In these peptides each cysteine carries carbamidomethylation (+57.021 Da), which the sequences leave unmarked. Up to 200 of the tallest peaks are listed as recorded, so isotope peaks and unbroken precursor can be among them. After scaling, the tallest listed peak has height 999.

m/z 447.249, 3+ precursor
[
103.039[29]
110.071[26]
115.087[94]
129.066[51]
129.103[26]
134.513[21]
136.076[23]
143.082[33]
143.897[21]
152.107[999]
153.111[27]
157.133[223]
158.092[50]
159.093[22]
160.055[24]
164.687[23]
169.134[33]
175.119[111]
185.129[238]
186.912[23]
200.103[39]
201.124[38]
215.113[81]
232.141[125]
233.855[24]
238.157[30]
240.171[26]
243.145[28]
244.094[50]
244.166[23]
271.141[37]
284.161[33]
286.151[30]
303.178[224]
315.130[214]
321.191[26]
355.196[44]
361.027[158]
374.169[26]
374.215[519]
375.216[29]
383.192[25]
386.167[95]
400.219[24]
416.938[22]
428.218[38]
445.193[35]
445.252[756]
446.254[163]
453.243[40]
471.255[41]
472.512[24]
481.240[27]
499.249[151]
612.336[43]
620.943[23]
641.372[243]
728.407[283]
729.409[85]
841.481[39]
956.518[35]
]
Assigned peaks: [(115.087, "internal-AA-CO"), (129.066, "internal-AG"), (143.082, "internal-AA"), (157.133, "a2"), (158.092, "y1-NH3"), (175.119, "y1"), (185.129, "b2"), (200.103, "internal-AAG"), (201.124, "internal-IS"), (215.113, "y2-NH3"), (232.141, "y2"), (238.157, "b3-H2O"), (244.094, "internal-GAD"), (271.141, "internal-AAGA"), (284.161, "internal-SK(cr)"), (286.151, "y3-NH3"), (303.178, "y3"), (315.130, "internal-AGAD"), (321.191, "y6^2+"), (355.196, "internal-SK(cr)A"), (374.215, "y4"), (375.216, "y4 isotope"), (445.252, "y5"), (446.254, "y5 isotope"), (471.255, "a6"), (481.240, "b6-H2O"), (499.249, "b6"), (612.336, "b7"), (641.372, "y6"), (728.407, "y7"), (729.409, "y7 isotope"), (841.481, "y8"), (956.518, "y9")]
Peptide matches:
1. IAAGADISK(cr)AAAGR [very strong, 99%]
Molecular formula: C57H98N18O19; Theoretical neutral mass: 1338.7256 Da; Intensity explained: 69%; Backbone bonds with an ion: 10 of 13; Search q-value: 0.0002; Source protein: DNA-binding protein HU-beta (hupB, P0ACF6); Position in protein: 10-23; Stretches of unproven order: I1-A2, A3-A5

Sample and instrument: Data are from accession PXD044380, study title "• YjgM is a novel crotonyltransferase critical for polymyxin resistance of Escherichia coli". The sample material stems from Escherichia coli. Sample details: material: whole-cell protein; genotype: wild type; extract: crotonyl-lysine peptide enrichment. Cleaved with trypsin. How were the spectra acquired? On Q Exactive, using HCD.